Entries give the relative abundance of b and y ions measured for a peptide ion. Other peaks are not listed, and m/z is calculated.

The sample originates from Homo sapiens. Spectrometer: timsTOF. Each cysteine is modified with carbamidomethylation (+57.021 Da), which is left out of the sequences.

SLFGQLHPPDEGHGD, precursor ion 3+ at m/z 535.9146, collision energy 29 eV
mass=385.147, I=9, id=y4
mass=480.694, I=45, id=y9^2
mass=537.236, I=67, id=y10^2
mass=601.265, I=37, id=y11^2
mass=629.216, I=30, id=y6
mass=629.776, I=55, id=y12^2
mass=703.310, I=68, id=y13^2
mass=726.269, I=35, id=y7
mass=823.322, I=100, id=y8
mass=960.381, I=34, id=y9

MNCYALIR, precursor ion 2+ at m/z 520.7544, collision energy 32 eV
mass=288.203, I=100, id=y2
mass=401.287, I=66, id=y3
mass=472.324, I=49, id=y4
mass=635.388, I=98, id=y5
mass=753.306, I=51, id=b6
mass=795.418, I=54, id=y6
mass=909.461, I=68, id=y7

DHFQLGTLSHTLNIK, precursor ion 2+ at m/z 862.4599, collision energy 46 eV
mass=253.093, I=54, id=b2
mass=260.197, I=24, id=y2
mass=400.162, I=100, id=b3
mass=487.324, I=43, id=y4
mass=528.220, I=68, id=b4
mass=588.372, I=37, id=y5
mass=641.304, I=57, id=b5
mass=698.326, I=39, id=b6
mass=725.430, I=22, id=y6
mass=812.462, I=19, id=y7
mass=912.457, I=18, id=b8
mass=925.547, I=24, id=y8
mass=999.489, I=24, id=b9
mass=1026.594, I=20, id=y9
mass=1083.616, I=4, id=y10
mass=1136.548, I=5, id=b10
mass=1196.700, I=12, id=y11
mass=1237.596, I=11, id=b11

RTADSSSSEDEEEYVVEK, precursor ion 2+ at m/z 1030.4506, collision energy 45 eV
mass=444.220, I=81, id=b4
mass=474.292, I=61, id=y4
mass=637.356, I=70, id=y5
mass=895.441, I=78, id=y7
mass=921.391, I=100, id=b9
mass=1036.418, I=73, id=b10

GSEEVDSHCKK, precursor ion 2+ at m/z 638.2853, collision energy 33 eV
mass=403.146, I=47, id=b4
mass=435.238, I=93, id=y3
mass=502.214, I=42, id=b5
mass=572.297, I=37, id=y4
mass=704.273, I=20, id=b7
mass=774.356, I=38, id=y6
mass=873.425, I=85, id=y7
mass=1002.467, I=100, id=y8

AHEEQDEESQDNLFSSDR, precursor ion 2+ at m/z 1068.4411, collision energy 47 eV
mass=338.146, I=45, id=b3
mass=464.210, I=31, id=y4
mass=595.247, I=37, id=b5
mass=611.278, I=35, id=y5
mass=724.362, I=32, id=y6
mass=839.317, I=21, id=b7
mass=953.432, I=29, id=y8
mass=1168.523, I=42, id=y10
mass=1183.450, I=100, id=b10

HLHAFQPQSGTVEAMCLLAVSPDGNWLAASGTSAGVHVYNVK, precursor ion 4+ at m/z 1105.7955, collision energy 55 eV
mass=388.209, I=29, id=b3
mass=459.246, I=33, id=b4
mass=602.797, I=46, id=b11^2
mass=716.852, I=70, id=b13^2
mass=734.373, I=76, id=b6
mass=752.371, I=71, id=b14^2
mass=759.415, I=7, id=y6
mass=817.891, I=36, id=b15^2
mass=831.426, I=7, id=b7
mass=897.906, I=34, id=b16^2
mass=954.448, I=80, id=b17^2
mass=965.992, I=56, id=y19^2
mass=1010.990, I=72, id=b18^2
mass=1046.509, I=31, id=b19^2
mass=1046.517, I=67, id=b9
mass=1072.032, I=100, id=y21^2
mass=1096.043, I=45, id=b20^2
mass=1200.601, I=74, id=y24^2
mass=1303.654, I=66, id=b12
mass=1313.685, I=20, id=y26^2

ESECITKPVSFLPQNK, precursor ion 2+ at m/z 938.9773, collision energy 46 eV
mass=389.214, I=100, id=y3
mass=486.267, I=77, id=y4
mass=506.155, I=76, id=b4
mass=599.351, I=69, id=y5
mass=619.239, I=76, id=b5
mass=720.287, I=49, id=b6
mass=746.420, I=58, id=y6
mass=848.382, I=66, id=b7
mass=1029.573, I=67, id=y9
mass=1391.688, I=24, id=b12

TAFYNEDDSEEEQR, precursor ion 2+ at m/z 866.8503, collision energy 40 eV
mass=303.178, I=67, id=y2
mass=320.160, I=70, id=b3
mass=432.220, I=100, id=y3
mass=483.224, I=78, id=b4
mass=561.263, I=49, id=y4
mass=690.305, I=40, id=y5
mass=726.309, I=48, id=b6
mass=777.337, I=37, id=y6
mass=892.364, I=67, id=y7
mass=956.363, I=29, id=b8
mass=1007.391, I=93, id=y8
mass=1136.434, I=43, id=y9
mass=1250.477, I=34, id=y10

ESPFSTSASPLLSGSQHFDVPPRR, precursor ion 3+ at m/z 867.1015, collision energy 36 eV
mass=217.082, I=100, id=b2
mass=314.135, I=61, id=b3
mass=428.273, I=49, id=y3
mass=461.203, I=53, id=b4
mass=525.326, I=96, id=y4
mass=624.394, I=8, id=y5
mass=649.283, I=48, id=b6
mass=807.352, I=25, id=b8
mass=853.460, I=65, id=y15^2
mass=886.489, I=96, id=y7
mass=896.976, I=78, id=y16^2
mass=932.495, I=80, id=y17^2
mass=988.455, I=48, id=b19^2
mass=1026.535, I=55, id=y19^2
mass=1070.051, I=68, id=y20^2
mass=1135.042, I=40, id=b22^2
mass=1143.585, I=75, id=y21^2
mass=1192.111, I=51, id=y22^2
mass=1235.627, I=41, id=y23^2

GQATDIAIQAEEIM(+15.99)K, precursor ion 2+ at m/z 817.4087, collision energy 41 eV
mass=358.172, I=84, id=b4
mass=473.199, I=11, id=b5
mass=536.275, I=28, id=y4
mass=586.283, I=28, id=b6
mass=657.320, I=79, id=b7
mass=665.317, I=29, id=y5
mass=736.355, I=25, id=y6
mass=770.404, I=51, id=b8
mass=864.413, I=79, id=y7
mass=898.463, I=100, id=b9
mass=977.497, I=50, id=y8
mass=1048.534, I=82, id=y9
mass=1098.543, I=42, id=b11
mass=1161.618, I=45, id=y10
mass=1276.645, I=33, id=y11
mass=1377.693, I=43, id=y12

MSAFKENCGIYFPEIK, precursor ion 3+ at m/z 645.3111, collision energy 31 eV
mass=260.197, I=68, id=y2
mass=398.716, I=99, id=y6^2
mass=633.361, I=62, id=y5
mass=796.424, I=53, id=y6
mass=901.943, I=100, id=y15^2
mass=909.508, I=45, id=y7
mass=966.529, I=62, id=y8
mass=1025.418, I=49, id=b9
mass=1126.560, I=71, id=y9